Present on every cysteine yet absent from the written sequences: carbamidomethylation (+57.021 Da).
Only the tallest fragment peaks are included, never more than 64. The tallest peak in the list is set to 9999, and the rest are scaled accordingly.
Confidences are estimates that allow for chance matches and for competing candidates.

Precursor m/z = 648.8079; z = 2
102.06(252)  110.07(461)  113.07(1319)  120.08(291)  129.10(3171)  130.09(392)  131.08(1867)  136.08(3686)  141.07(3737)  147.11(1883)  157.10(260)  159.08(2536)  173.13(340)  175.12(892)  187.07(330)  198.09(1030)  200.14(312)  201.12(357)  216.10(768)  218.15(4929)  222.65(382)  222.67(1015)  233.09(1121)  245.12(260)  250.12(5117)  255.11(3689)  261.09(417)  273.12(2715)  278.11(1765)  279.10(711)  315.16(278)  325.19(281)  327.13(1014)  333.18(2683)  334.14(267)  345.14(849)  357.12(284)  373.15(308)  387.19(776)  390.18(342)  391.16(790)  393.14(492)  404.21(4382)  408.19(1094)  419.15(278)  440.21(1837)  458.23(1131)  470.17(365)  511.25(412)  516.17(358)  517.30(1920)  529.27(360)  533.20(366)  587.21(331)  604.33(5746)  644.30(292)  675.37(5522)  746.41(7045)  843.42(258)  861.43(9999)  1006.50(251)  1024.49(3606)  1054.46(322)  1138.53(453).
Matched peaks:
y1+ +K	147.11
y2+ +A	218.15
y3+ +D	333.18
y4+ +A	404.21
y5+ +I	517.30
y6+ +S	604.33
y7+ +A	675.37
y8+ +A	746.41
y9+ +D	861.43
y10+ +Y	1024.49
y11+ +N	1138.53
b2+ +GT	159.08
b3+ +N	273.12
y1-H2O+	129.10
y1-NH3+	130.09
y2-H2O+	200.14
y2-NH3+	201.12
y3-H2O+	315.16
y4-NH3+	387.19
y9-H2O+	843.42
b2-H2O+	141.07
b3-H2O+	255.11
b4-NH3+	419.15
b5-H2O+	533.20
a2+	131.08
a3+	245.12
int(DA)	187.07
int(TN-H2O)	198.09
int(TN)	216.10
int(NY-CO)	250.12
int(NY)	278.11
int(YD)	279.10
int(DAAS)	345.14
int(NYD)	393.14
imm Y	136.08
Leading candidate: GTNYDAASIADAK (prob. 99%)
PTMs: none; Molecular formula: C54H85N15O22; Theoretical neutral mass: 1295.5994 Da; Bond coverage: 11 of 12; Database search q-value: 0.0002

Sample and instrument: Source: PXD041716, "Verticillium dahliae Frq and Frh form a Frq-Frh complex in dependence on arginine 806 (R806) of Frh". This sample is of Verticillium dahliae JR2 origin. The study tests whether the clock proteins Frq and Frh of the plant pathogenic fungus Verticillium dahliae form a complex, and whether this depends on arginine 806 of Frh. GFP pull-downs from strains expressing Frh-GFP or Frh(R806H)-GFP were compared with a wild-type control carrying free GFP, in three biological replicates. Recorded for this sample: strain: JR2; material: mycelium; medium: simulated xylem medium; time: 2 days; extract: GFP pull-down eluate. Enzyme: trypsin. Source instrument: Q Exactive HF. Note that fragments of known charge are reported as if singly charged.